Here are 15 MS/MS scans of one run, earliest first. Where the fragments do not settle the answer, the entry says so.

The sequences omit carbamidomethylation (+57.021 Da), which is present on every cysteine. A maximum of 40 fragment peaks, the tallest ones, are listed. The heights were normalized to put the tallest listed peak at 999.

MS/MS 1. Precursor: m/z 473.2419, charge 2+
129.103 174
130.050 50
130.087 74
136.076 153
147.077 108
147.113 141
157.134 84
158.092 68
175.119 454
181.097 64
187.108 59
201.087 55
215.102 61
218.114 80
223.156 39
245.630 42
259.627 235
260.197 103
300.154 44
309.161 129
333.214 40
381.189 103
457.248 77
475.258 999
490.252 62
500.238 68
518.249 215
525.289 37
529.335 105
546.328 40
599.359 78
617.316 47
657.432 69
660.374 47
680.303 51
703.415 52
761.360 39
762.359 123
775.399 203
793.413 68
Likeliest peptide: unknown
Measured neutral mass: 944.469 Da

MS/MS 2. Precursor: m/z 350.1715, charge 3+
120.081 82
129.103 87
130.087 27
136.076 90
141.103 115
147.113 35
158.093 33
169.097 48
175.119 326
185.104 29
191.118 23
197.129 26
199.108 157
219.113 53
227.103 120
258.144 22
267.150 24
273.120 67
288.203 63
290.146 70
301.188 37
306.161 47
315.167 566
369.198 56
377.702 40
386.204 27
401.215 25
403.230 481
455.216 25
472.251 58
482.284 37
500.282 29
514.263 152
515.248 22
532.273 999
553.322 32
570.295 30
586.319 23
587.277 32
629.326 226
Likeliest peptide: YMPNRPDR
Chance of being right: 0.45
Measured neutral mass: 1047.493 Da
Labelled peaks:
* 136.08 = imm Y
* 158.09 = y1-NH3
* 175.12 = y1
* 273.12 = y2-NH3
* 290.15 = y2
* 377.70 = y6++

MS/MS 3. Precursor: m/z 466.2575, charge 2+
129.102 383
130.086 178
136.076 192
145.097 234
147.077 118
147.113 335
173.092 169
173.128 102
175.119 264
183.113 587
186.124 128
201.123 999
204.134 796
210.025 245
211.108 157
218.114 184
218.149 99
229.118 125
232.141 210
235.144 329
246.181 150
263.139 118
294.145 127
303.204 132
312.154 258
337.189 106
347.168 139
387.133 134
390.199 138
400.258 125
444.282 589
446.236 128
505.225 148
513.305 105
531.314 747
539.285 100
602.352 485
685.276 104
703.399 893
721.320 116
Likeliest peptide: EVTASPTVK
Chance of being right: 0.98
Modifications: none
Molecular formula: C40H70N10O15
Error: -1.9 ppm
Bond coverage: 6 of 8
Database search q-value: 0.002
Measured neutral mass: 930.500 Da
Labelled peaks:
* 129.10 = y1-H2O
* 130.09 = y1-NH3
* 145.10 = int TA-CO
* 147.11 = y1
* 173.09 = int TA
* 201.12 = a2
* 211.11 = b2-H2O
* 229.12 = b2
* 246.18 = y2
* 312.15 = b3-H2O
* 444.28 = y4
* 513.31 = y5-H2O
* 531.31 = y5
* 602.35 = y6
* 703.40 = y7

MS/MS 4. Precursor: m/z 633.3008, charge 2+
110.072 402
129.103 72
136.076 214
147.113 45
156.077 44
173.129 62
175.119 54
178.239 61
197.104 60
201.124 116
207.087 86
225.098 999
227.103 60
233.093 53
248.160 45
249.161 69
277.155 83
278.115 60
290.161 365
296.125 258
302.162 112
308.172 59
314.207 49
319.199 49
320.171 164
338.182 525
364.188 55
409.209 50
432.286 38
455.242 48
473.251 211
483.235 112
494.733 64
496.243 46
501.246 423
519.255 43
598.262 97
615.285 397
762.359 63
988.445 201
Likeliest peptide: not identified
Measured neutral mass: 1264.587 Da

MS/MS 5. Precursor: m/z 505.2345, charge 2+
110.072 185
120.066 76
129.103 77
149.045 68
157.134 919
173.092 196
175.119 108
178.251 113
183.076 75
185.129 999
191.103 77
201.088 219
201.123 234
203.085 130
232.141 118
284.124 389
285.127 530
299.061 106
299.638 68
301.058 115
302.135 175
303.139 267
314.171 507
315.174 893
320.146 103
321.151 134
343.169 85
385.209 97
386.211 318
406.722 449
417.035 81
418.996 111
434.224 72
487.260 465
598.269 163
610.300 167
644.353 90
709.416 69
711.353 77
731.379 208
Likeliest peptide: M[+15.9949]MSGGNLQR
Chance of being right: 0.30
Also possible: MM[+15.9949]SGGNLQR, probability 0.15
The peaks do not settle the modification site.
Measured neutral mass: 1008.454 Da
Labelled peaks for the leading candidate:
* 175.12 = y1
* 644.35 = y6
* 731.38 = y7

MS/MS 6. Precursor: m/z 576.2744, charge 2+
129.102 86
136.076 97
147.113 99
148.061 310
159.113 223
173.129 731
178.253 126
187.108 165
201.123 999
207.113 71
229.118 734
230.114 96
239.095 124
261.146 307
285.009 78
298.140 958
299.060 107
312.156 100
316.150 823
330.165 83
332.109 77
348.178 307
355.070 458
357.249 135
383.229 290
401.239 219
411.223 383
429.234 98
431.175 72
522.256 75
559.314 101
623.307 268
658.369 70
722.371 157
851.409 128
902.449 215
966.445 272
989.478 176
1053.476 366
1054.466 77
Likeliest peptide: no peptide assigned
Measured neutral mass: 1150.534 Da
Some peaks fit a peptide that may have been co-isolated: VSDEVTM[+15.9949]VEK, 2+, precursor 576.78. Ions: y1 147.11, b2 187.11, b4 431.18, y4 522.26, y5 623.31, y6 722.37, y8 966.45, y9 1053.48

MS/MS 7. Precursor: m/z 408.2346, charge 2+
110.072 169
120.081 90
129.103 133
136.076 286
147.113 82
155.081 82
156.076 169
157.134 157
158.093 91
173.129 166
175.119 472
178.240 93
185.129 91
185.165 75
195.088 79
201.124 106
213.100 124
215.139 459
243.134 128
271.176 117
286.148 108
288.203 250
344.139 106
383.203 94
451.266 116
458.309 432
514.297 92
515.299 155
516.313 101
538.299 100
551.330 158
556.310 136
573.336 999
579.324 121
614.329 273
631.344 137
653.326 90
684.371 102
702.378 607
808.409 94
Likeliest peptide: LADLEVR
Chance of being right: 0.80
Measured neutral mass: 814.455 Da
Labelled peaks:
* 157.13 = a2
* 158.09 = y1-NH3
* 175.12 = y1
* 185.13 = b2
* 516.31 = y4
* 631.34 = y5
* 684.37 = y6-H2O
* 702.38 = y6

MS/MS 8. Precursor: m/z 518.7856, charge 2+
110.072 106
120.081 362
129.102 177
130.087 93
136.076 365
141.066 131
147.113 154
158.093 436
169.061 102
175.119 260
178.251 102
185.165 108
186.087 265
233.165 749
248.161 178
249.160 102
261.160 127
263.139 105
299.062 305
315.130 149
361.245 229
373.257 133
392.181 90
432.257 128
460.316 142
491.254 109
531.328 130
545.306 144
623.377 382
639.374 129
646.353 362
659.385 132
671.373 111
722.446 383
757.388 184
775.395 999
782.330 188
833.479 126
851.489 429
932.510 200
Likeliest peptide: unknown
Measured neutral mass: 1035.557 Da

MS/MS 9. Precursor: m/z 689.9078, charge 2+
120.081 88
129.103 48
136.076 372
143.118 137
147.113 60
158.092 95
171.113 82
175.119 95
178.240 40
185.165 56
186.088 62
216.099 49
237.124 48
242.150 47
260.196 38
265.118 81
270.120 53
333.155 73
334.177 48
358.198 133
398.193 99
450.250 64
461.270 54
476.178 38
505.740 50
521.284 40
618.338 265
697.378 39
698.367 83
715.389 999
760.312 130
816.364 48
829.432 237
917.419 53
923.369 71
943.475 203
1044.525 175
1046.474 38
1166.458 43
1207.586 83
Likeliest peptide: no confident match
Measured neutral mass: 1377.801 Da
Some peaks fit a peptide that may have been co-isolated: AVYTNNPPAGAFR, 2+, precursor 689.35. Ions: b2 171.11, y1 175.12, b3 334.18, y5 521.28, y6 618.34, y7 715.39, y8 829.43, y9 943.48, y10 1044.53, y11 1207.59

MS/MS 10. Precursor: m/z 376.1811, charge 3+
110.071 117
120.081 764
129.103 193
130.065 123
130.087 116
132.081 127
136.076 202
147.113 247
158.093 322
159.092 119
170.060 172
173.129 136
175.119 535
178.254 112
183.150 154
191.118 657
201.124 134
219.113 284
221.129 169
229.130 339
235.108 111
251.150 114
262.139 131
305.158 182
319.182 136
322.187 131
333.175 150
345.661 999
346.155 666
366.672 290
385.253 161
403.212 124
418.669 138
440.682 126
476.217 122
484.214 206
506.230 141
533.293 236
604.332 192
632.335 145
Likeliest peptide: unidentified
Measured neutral mass: 1125.521 Da

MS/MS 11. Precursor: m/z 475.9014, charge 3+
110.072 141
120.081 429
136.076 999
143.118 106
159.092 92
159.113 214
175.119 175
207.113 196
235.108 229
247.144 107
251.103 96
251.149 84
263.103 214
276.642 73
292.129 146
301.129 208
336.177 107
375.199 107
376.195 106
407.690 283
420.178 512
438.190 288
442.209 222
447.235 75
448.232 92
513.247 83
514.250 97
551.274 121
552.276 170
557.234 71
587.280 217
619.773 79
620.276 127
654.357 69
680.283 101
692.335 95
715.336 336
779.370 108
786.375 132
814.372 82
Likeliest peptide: unidentified
Measured neutral mass: 1424.682 Da

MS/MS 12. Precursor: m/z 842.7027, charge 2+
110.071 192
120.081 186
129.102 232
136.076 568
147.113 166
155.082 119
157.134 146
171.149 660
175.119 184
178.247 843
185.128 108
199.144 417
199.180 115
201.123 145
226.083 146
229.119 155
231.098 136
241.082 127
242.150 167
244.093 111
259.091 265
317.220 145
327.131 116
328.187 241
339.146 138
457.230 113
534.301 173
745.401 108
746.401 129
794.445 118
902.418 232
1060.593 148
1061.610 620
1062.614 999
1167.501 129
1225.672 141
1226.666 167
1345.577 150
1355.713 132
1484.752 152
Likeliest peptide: no peptide assigned
Measured neutral mass: 1683.391 Da

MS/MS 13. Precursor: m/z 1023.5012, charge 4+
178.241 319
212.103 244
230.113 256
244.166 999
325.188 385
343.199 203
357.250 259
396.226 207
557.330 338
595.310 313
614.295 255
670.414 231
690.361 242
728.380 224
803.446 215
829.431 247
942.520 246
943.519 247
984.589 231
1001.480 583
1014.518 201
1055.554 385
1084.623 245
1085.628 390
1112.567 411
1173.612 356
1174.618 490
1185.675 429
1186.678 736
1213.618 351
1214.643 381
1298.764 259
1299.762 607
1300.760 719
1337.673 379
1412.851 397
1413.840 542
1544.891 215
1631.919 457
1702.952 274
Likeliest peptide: MNLESVAASFSHLLLAATSEGLGTCWMTGPLNNEAELR
Chance of being right: 0.60
Measured neutral mass: 4089.976 Da
Labelled peaks:
* 1001.48 = y18-NH3++
* 1014.52 = y28+++
* 1055.55 = y9
* 1112.57 = y10
* 1213.62 = y11

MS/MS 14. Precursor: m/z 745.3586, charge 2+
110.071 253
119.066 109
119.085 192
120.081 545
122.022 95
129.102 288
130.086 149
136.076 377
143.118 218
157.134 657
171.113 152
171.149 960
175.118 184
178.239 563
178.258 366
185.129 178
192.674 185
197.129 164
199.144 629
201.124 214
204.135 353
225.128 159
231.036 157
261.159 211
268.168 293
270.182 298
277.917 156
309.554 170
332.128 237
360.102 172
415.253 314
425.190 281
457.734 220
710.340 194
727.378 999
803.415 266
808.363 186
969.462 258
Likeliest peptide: none found
Measured neutral mass: 1488.703 Da

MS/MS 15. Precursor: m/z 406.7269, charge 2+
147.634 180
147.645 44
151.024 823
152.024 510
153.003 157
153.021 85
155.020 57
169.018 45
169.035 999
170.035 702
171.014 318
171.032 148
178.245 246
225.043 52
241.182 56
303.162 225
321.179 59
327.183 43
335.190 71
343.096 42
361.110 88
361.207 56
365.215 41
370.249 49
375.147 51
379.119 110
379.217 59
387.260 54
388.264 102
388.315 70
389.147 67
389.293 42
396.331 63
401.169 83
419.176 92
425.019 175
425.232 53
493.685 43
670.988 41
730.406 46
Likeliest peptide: unassigned
Measured neutral mass: 811.439 Da

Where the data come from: The specimen is from Moorella thermoacetica ATCC 39073. The digest was prepared with trypsin. MS/MS on Orbitrap Fusion Lumos, fragmentation by HCD.